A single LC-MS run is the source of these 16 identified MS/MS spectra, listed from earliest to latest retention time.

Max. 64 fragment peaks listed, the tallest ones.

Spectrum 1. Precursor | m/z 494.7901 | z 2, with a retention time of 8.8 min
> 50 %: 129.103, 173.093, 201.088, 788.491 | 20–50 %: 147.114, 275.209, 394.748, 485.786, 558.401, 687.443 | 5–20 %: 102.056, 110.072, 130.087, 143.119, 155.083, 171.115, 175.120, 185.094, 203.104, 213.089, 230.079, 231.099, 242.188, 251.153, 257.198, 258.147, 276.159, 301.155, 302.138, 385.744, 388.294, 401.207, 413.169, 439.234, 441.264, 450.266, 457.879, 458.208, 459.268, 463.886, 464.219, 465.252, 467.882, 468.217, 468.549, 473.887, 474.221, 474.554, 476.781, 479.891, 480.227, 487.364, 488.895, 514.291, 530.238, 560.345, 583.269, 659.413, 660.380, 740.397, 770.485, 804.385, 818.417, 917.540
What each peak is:
imm E 102.056
y1-H2O 129.103
y1-NH3 130.087
AV-CO internal 143.119
y1 147.114
AV internal 171.115
a2 173.093
b2 201.088
ET-CO internal 203.104
ET-H2O internal 213.089
ET internal 231.099
IK internal 242.188
y2-H2O 257.198
y2 275.209
b3 302.138
y7-H2O++ 385.744
y3 388.294
y7++ 394.748
TEAV internal 401.207
b4-H2O 413.169
y8-H2O++ 450.266
y8++ 459.268
prec-H2O++ 485.786
y4 487.364
y5 558.401
b6-H2O 583.269
y6 687.443
y7-H2O 770.485
y7 788.491
y8 917.540
Best candidate: AETEAVIKK
Confidence: 99%
Mods: none | Molecular formula: C43H77N11O15 | Order not shown by the fragments: none

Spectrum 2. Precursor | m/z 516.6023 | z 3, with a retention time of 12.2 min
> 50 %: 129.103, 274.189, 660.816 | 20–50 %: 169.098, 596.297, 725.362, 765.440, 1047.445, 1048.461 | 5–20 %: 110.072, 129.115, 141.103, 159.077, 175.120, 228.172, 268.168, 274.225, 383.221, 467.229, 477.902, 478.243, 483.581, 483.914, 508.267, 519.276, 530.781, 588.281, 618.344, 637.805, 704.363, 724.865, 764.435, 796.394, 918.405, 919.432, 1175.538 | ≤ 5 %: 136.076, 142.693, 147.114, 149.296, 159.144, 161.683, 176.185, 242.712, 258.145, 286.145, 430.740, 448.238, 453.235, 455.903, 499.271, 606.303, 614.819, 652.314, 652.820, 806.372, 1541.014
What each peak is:
imm R 129.115
y1 175.120
b2 228.172
y2 274.189
y7++ 430.740
b8-H2O++ 478.243
y12+++ 483.581
y12+++ 13C 483.914
y9++ 530.781
y10++ 596.297
b11++ 637.805
y11-NH3++ 652.314
y11-NH3++ 13C 652.820
y11++ 660.816
y6 704.363
y12++ 724.865
y12++ 13C 725.362
Best candidate: VKEMAERESVDVR
Confidence: 99%
Mods: none | Molecular formula: C63H110N20O23S | Order not shown by the fragments: A5-E6, E8-D11

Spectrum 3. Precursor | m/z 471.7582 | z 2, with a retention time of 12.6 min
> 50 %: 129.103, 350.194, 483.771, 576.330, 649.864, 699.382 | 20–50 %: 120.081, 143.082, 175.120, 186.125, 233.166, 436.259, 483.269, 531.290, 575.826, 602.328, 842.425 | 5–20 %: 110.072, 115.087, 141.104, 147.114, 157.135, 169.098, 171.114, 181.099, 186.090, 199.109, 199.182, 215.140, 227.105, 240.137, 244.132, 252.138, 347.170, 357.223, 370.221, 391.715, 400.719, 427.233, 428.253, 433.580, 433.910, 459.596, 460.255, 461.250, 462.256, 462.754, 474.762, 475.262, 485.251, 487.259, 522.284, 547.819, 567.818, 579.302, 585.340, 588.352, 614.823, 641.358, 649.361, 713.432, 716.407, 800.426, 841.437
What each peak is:
a2 115.087
b2 143.082
y1 175.120
PAA internal 240.137
b3 244.132
y3 347.170
y7++ 350.194
y8-H2O++ 391.715
y8++ 400.719
y9-H2O++ 427.233
y4 460.255
prec-H2O++ 462.754
y5 531.290
y6 602.328
y7 699.382
y8 800.426
Best candidate: AATPAAIGDR
Confidence: 99%
Mods: none | Molecular formula: C39H67N13O14 | Order not shown by the fragments: G8-D9

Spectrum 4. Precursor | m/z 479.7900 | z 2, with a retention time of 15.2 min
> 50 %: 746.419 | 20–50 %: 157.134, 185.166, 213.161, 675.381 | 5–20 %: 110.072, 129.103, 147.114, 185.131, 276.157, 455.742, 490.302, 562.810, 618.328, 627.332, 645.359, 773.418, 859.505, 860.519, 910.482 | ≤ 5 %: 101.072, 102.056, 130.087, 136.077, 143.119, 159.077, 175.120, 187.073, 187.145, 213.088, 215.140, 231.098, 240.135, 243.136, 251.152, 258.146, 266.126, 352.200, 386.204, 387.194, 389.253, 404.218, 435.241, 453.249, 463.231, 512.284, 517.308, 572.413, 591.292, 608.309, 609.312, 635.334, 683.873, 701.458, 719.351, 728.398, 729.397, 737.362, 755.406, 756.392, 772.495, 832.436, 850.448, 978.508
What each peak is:
imm Q 101.072
y1 175.120
a2 185.166
TL-CO internal 187.145
b2 213.161
TL internal 215.140
y3 389.253
y4 490.302
y6 675.381
y7-NH3 729.397
y7 746.419
y8 859.505
Best candidate: VLAGQTLTR
Confidence: 99%
Mods: none | Molecular formula: C41H75N13O13 | Order not shown by the fragments: G4-Q5, L7-T8
Likely interfering peptide: ALETIHQQIQEK, 3+, precursor 479.93. Ions: y1 147.114, b2 185.131, y2 276.157, y3 404.218, y5 645.359, y6 773.418, y7 910.482

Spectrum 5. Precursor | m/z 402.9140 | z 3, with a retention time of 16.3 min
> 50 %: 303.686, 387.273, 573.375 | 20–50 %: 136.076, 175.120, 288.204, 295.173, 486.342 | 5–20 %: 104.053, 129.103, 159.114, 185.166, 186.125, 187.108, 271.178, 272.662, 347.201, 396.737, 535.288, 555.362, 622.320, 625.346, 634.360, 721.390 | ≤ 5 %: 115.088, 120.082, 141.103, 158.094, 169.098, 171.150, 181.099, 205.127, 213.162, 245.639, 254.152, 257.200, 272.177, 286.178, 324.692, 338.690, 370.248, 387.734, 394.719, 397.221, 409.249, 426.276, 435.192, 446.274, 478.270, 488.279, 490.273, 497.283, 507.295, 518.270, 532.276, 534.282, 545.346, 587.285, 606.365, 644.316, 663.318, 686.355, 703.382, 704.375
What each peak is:
b2++ 129.103
imm Y 136.076
y1-NH3 158.094
VS-CO internal 159.114
VS-H2O internal 169.098
y1 175.120
VI-CO internal 185.166
VS internal 187.108
VI internal 213.162
b2 257.200
y2-NH3 271.178
VSV internal 286.178
y2 288.204
y3-NH3 370.248
y3 387.273
y7-H2O++ 409.249
y4 486.342
a4 507.295
b4 535.288
y5-H2O 555.362
y5 573.375
a5 606.365
b5 634.360
b6-H2O 703.382
b6 721.390
Best candidate: KKDYVSVVIR
Confidence: 99%
Mods: none | Molecular formula: C55H95N15O15 | Order not shown by the fragments: D3-Y4

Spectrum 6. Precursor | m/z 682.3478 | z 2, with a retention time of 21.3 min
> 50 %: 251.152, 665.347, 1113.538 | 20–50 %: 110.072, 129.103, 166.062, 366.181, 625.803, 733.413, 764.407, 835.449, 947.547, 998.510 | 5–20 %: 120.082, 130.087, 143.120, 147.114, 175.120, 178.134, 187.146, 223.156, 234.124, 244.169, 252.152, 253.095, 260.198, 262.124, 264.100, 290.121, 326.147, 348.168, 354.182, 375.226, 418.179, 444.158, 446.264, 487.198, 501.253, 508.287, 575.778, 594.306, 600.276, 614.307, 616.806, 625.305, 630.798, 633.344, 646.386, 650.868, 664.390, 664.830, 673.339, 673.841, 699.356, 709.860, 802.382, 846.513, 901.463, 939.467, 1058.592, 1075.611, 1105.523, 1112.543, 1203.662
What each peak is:
imm H 110.072
imm F 120.082
y1 175.120
a2 223.156
b2 251.152
HD internal 253.095
b3-H2O 348.168
b3 366.181
HDYA internal 487.198
y6 594.306
b5 600.276
y12-H2O++ 616.806
y12++ 625.803
y7 665.347
prec-H2O++ 673.339
prec-NH3++ 673.841
b6 699.356
y8 764.407
y9 835.449
y10 998.510
y11 1113.538
Best candidate: LHDYAVASGFGAR
Confidence: 99%
Mods: none | Molecular formula: C61H90N18O18 | Order not shown by the fragments: S8-A12

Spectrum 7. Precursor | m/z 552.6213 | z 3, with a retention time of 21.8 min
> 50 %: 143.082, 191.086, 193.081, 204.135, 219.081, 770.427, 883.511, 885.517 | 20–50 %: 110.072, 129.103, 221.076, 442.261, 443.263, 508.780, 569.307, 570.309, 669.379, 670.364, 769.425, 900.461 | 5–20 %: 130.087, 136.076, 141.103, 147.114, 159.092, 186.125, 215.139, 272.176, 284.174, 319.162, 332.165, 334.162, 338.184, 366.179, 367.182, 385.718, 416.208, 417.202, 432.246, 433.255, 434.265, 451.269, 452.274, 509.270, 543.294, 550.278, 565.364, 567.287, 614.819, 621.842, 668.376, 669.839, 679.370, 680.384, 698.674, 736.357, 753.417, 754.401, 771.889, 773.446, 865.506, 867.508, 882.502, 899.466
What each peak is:
imm H 110.072
y1-H2O 129.103
y1-NH3 130.087
y1 147.114
imm W 159.092
a2 272.176
y2 284.174
y4 550.278
y9++ 614.819
y10-H2O++ 669.839
y5 736.357
y11++ 771.889
Best candidate: IWQHELLWHEHK
Confidence: 90%
Mods: none | Molecular formula: C79H110N22O18 | Order not shown by the fragments: W2-Q3, H4-L7, H9-E10

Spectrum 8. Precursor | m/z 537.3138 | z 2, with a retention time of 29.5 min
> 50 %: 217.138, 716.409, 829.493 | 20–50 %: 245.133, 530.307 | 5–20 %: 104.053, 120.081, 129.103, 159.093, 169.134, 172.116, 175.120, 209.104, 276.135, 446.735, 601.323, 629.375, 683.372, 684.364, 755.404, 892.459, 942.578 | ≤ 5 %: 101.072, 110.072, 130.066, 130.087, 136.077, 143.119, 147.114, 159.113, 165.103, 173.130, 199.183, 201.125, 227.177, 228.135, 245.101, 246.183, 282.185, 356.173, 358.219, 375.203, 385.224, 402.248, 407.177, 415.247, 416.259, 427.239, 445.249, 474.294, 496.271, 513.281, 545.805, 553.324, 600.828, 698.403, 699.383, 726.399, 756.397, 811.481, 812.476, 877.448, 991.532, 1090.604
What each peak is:
imm Q 101.072
imm M 104.053
LS-CO internal 173.130
y1 175.120
LL-CO internal 199.183
LS internal 201.125
a2 217.138
LL internal 227.177
VQ internal 228.135
b2 245.133
b3 358.219
y3-NH3 385.224
y3 402.248
y7++ 415.247
b4-H2O 427.239
b4 445.249
y4-NH3 513.281
y4 530.307
y5 629.375
y6-H2O 698.403
y6-NH3 699.383
y6 716.409
y7-H2O 811.481
y7 829.493
y8 942.578
Best candidate: MLLSVQNLR
Confidence: 99%
Mods: none | Molecular formula: C46H84N14O13S | Order not shown by the fragments: N7-L8
Likely interfering peptide: LMFQVVHAMHLAGR, 3+, precursor 537.29. Ions: y5 553.324, y6 684.364, y7 755.404, y8 892.459, y9 991.532, y10 1090.604

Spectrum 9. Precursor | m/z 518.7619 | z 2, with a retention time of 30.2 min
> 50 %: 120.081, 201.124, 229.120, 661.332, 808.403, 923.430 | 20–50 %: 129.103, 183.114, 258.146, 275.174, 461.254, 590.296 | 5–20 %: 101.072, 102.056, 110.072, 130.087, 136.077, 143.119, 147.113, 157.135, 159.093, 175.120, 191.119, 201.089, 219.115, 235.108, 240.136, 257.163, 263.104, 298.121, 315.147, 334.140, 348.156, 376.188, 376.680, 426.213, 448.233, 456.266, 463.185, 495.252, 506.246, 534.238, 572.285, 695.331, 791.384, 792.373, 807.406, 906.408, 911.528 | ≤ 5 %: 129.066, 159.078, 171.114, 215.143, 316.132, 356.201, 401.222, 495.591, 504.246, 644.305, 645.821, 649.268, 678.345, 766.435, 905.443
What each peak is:
imm Q 101.072
imm E 102.056
imm F 120.081
y1-H2O 129.103
y1-NH3 130.087
y1 147.113
imm W 159.093
FA-CO internal 191.119
AE internal 201.089
a2 201.124
FA internal 219.115
b2 229.120
DF-CO internal 235.108
y2-H2O 257.163
y2-NH3 258.146
DF internal 263.104
y2 275.174
EW-H2O internal 298.121
WQ internal 315.147
EW internal 316.132
DFA internal 334.140
FAE internal 348.156
b3 376.188
y3 461.254
DFAE internal 463.185
FAEW internal 534.238
y4-H2O 572.285
y4 590.296
y5-NH3 644.305
y5 661.332
y6 808.403
y7-NH3 906.408
y7 923.430
Best candidate: LDFAEWQK
Confidence: 99%
Mods: none | Molecular formula: C49H69N11O14 | Order not shown by the fragments: none

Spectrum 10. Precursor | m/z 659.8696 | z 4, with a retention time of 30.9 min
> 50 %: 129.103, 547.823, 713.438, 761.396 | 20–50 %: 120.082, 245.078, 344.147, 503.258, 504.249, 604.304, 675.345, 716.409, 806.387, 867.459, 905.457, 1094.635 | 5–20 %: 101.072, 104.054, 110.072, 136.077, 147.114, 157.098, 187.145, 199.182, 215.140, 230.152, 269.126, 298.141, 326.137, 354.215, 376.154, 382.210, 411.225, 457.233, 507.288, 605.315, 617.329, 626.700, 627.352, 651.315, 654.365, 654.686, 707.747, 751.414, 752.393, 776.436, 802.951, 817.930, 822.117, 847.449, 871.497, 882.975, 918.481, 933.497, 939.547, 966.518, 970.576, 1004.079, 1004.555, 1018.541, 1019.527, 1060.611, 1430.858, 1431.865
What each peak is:
imm Q 101.072
imm M 104.054
imm H 110.072
a2 129.103
y1 147.114
b2 157.098
y18+++ 626.700
y18++ 939.547
y9 970.576
y20++ 1060.611
y13 1430.858
y13 13C 1431.865
Best candidate: GVQTMIEGPGHVPLHLVQGQIQGIK
Confidence: 90%
Mods: none | Molecular formula: C117H194N34O33S | Order not shown by the fragments: G1-V2, Q3-M5, I6-E7, G8-V12, P13-L16, V17-I24
Likely interfering peptide: EDVIPYDKLVMATGSSPR, 3+, precursor 660.01. Ions: b2 245.078, b3 344.147, b4 457.233, y5 503.258, y7 675.345, y8 806.387, y9 905.457, y10 1018.541

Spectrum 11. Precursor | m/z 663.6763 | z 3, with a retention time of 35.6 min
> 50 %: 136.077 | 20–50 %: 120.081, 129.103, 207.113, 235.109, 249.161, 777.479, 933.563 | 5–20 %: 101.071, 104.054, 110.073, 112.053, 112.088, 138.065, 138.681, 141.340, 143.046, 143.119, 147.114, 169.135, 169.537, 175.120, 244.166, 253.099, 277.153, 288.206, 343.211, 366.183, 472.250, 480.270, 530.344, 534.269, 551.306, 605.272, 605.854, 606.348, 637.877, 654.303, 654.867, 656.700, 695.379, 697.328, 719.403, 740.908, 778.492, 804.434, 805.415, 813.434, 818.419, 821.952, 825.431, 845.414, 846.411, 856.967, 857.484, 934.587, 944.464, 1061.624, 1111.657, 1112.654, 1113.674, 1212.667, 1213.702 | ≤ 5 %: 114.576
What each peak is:
imm Q 101.071
imm M 104.054
imm H 110.073
imm R-NH3 112.088
imm F 120.081
imm Y 136.077
y1 175.120
a2 207.113
b2 235.109
y3 343.211
y4 480.270
y5 551.306
y12++ 637.877
y13++ 695.379
y7 777.479
y15++ 804.434
y9 933.563
y10 1061.624
Best candidate: YAFSMDNVQGVLLAHPAR
Confidence: 99%
Mods: none | Molecular formula: C89H137N25O25S | Order not shown by the fragments: Y1-A2, S4-M5, N7-V8, G10-V11, P16-A17

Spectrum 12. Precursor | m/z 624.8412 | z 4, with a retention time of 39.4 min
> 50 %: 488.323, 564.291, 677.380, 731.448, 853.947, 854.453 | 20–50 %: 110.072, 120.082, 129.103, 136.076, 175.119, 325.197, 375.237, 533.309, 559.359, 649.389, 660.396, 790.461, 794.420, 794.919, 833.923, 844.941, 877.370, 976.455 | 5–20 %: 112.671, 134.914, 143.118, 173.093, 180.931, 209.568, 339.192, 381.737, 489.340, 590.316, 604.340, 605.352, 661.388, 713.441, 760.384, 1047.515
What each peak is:
imm H 110.072
imm F 120.082
AT internal 173.093
y1 175.119
b7++ 339.192
y3 375.237
y4 488.323
y5 559.359
b6 564.291
b7 677.380
y7-H2O 713.441
y7 731.448
b14++ 760.384
b8 790.461
b15++ 833.923
y15-H2O++ 844.941
y15++ 853.947
y15++ 13C 854.453
Best candidate: GAHIANLLPMDKEEFVATALSIR
Confidence: 99%
Mods: none | Molecular formula: C111H182N30O33S | Order not shown by the fragments: G1-N6, P9-E14, A17-T18, S21-I22

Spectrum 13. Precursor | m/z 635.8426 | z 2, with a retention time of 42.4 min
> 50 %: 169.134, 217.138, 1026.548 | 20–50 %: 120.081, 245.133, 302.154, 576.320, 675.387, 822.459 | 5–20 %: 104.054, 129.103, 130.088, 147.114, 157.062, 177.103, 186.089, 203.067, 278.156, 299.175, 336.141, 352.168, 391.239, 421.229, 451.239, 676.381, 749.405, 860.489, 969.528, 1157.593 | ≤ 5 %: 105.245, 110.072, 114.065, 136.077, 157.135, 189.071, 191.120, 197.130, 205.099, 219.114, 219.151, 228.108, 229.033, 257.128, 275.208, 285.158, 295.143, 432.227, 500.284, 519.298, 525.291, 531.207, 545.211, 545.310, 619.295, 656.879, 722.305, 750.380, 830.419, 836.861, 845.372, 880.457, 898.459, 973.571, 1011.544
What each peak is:
imm M 104.054
imm F 120.081
y1-H2O 129.103
y1-NH3 130.088
y1 147.114
GF-CO internal 177.103
GQ internal 186.089
MG internal 189.071
GF internal 205.099
a2 217.138
b2 245.133
y2 278.156
VGQ internal 285.158
FF internal 295.143
GQI internal 299.175
b3 302.154
MGF internal 336.141
GFF internal 352.168
y3 391.239
FVGQ internal 432.227
GFFV internal 451.239
y4 519.298
y5 576.320
y6 675.387
y7 822.459
y8 969.528
y9 1026.548
y10 1157.593
Best candidate: LMGFFVGQIMK
Confidence: 99%
Mods: none | Molecular formula: C60H95N13O13S2 | Order not shown by the fragments: none

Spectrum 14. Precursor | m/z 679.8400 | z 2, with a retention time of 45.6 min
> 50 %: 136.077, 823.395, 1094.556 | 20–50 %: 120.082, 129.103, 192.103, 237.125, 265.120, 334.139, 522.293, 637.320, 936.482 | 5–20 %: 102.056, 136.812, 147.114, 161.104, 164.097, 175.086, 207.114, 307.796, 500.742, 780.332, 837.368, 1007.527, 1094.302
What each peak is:
imm F 120.082
y1-H2O 129.103
imm Y 136.077
y1 147.114
a2 237.125
b2 265.120
b3-H2O 334.139
y4 522.293
y5 637.320
y6 823.395
b7 837.368
y7 936.482
y8 1007.527
y9 1094.556
Best candidate: YTSALWDLFDK
Confidence: 99%
Mods: none | Molecular formula: C65H91N13O19 | Order not shown by the fragments: Y1-T2, L8-D10

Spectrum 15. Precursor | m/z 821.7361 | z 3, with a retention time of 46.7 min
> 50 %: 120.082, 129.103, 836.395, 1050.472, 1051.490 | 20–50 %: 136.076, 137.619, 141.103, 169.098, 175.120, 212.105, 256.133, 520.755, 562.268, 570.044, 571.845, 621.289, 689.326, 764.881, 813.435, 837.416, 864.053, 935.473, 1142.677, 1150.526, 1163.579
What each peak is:
imm F 120.082
a2 141.103
b2 169.098
y1 175.120
b3 256.133
b10++ 520.755
y5 689.326
b14++ 764.881
y6 836.395
y7 935.473
y8 1050.472
y9 1163.579
Best candidate: PASPDKDTLDM[Oxidation]LLDVFEQEQR
Confidence: 90%
Mods: oxidation on M11 | Molecular formula: C105H167N27O39S | Order not shown by the fragments: P1-A2, P4-D10, M11-L12, E17-Q20

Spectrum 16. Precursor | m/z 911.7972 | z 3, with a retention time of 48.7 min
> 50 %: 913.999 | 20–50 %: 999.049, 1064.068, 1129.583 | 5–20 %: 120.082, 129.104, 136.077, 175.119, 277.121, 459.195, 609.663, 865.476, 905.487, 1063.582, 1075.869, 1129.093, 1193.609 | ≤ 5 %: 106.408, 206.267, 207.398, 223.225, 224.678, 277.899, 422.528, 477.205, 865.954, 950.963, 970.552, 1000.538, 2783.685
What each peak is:
imm F 120.082
y1 175.119
FE internal 277.121
b4-H2O 459.195
b4 477.205
y15++ 865.476
y16-NH3++ 905.487
y16++ 913.999
y17++ 970.552
y18++ 999.049
y19++ 1063.582
y20++ 1129.093
y21++ 1193.609
Best candidate: EAFEMEGLPPAIEQVVVTRFEGER
Confidence: 90%
Mods: none | Molecular formula: C121H189N31O39S | Order not shown by the fragments: E1-F3, P10-E23

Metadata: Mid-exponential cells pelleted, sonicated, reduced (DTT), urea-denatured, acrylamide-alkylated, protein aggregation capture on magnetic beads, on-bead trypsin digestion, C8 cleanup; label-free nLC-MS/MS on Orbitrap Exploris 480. Experimental condition: material: cells; genotype: wild type; treatment: electron donor: methanol; dose: 20 mM; medium: sulfate basal medium with cobalt and vitamin B12; time: mid-exponential phase. Digestion: trypsin. Instrument = Orbitrap Exploris 480; fragmentation = HCD.